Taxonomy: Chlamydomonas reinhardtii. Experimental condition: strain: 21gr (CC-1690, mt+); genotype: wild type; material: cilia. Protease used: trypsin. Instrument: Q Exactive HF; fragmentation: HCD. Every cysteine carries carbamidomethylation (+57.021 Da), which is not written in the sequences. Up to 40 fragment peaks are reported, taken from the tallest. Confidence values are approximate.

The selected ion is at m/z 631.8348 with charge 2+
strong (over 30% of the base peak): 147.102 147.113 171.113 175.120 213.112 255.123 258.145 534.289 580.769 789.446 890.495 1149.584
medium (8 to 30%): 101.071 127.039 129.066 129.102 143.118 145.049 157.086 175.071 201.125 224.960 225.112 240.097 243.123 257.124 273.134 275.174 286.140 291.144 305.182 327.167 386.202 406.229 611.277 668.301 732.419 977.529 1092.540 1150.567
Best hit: LGN(+0.98)STGVVGATSAK, almost certain
Elemental formula: C52H91N15O21
Matched intensity: 50%
Backbone bonds with an ion: 10 of 13
Order taken from the database: G9-A10, S12-A13
Fragment ions: y1 147.113, y3 305.182, y4 406.229, y6 534.289, y8 732.419, y9 789.446, y10 890.495, y11 977.529, y13 1149.584, b2 171.113, b3 286.140, y1-H2O 129.102, y2-NH3 201.125, a2 143.118, a3 258.145, int GA-CO 101.071, int GA 129.066